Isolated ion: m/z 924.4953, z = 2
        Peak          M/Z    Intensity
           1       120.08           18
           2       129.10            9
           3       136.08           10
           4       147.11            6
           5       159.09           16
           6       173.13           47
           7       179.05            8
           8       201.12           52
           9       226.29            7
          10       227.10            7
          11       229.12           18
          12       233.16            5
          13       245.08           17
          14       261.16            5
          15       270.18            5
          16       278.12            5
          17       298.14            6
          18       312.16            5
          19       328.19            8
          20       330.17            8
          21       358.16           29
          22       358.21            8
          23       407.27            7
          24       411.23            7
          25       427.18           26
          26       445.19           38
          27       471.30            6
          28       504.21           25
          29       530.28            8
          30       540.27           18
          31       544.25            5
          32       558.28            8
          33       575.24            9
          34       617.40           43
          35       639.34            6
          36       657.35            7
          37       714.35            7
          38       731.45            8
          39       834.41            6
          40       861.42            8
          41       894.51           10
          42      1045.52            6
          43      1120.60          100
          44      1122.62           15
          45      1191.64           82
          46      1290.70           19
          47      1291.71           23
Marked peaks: 120.08 [immonium F], 129.10 [y1-H2O+], 136.08 [immonium Y], 147.11 [y1+], 173.13 [a2+], 201.12 [b2+], 227.10 [int PE], 229.12 [int DL], 233.16 [int IF-CO], 245.08 [int ED], 261.16 [int IF], 298.14 [int APE], 312.16 [b3-H2O+], 328.19 [int DLV], 330.17 [b3+], 358.16 [int LED], 407.27 [y3+], 427.18 [b4-H2O+], 445.19 [b4+], 471.30 [int PIFL], 504.21 [int PEYN], 530.28 [a5+], 540.27 [b5-H2O+], 558.28 [b5+], 617.40 [y5+], 639.34 [b6-H2O+], 657.35 [b6+], 714.35 [int PEYNPI], 731.45 [y6+], 894.51 [y7+], 1120.60 [y9+], 1191.64 [y10+], 1290.70 [y11+], 1291.71 [y11+ isotope]
Peptide call: SLEDLVAPEYNPIFLK
Estimated probability: 0.99
Mods: none
Molecular formula: C87H134N18O26
Calculated monoisotopic mass: 1846.9717 Da
Precursor mass error: +2.4 ppm
Bonds covered: 11 of 15
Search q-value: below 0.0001
Protein: MI domain-containing protein (A0A3Q7FR28)
Protein positions: 456-471
Protein's organism: Solanum lycopersicum

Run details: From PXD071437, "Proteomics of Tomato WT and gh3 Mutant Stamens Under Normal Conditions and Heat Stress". The sample was prepared from Solanum lycopersicum. Protease: trypsin. MS used: Q Exactive.